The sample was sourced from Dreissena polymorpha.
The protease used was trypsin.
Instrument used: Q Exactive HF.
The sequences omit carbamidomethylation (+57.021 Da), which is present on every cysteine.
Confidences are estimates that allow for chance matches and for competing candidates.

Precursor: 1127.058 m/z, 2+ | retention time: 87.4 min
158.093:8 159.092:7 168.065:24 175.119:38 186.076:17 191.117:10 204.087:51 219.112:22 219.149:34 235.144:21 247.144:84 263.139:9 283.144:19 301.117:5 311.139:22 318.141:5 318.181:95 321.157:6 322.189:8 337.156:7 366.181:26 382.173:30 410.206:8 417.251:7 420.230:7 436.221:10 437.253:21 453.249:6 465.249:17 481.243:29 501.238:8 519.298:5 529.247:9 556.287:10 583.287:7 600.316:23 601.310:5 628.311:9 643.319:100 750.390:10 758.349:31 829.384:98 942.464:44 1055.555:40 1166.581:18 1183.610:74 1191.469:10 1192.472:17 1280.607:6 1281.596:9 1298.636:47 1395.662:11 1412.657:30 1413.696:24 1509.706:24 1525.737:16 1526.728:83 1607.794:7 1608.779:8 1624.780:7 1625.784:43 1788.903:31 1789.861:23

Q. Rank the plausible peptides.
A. VFAFYVNNN(deam)QLIADSSFFR - firm

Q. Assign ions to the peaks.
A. 158.093 = y1-NH3 | 175.119 = y1 | 191.117 = internal FA-CO | 219.112 = internal FA | 219.149 = a2 | 235.144 = internal YV-CO | 247.144 = b2 | 263.139 = internal YV | 283.144 = internal FY-CO | 311.139 = internal FY | 318.181 = b3 | 322.189 = y2 | 366.181 = internal FAF | 382.173 = internal AFY | 410.206 = internal FYV | 437.253 = a4 | 465.249 = b4 | 481.243 = internal AFYV | 529.247 = internal FAFY | 556.287 = y4 | 600.316 = a5 | 628.311 = b5 | 643.319 = y5 | 758.349 = y6 | 829.384 = y7 | 942.464 = y8 | 1055.555 = y9 | 1166.581 = y10-NH3 | 1183.610 = y10 | 1281.596 = y11-NH3 | 1298.636 = y11 | 1395.662 = y12-NH3 | 1509.706 = y13-NH3 | 1526.728 = y13 | 1607.794 = y14-H2O | 1608.779 = y14-NH3 | 1625.784 = y14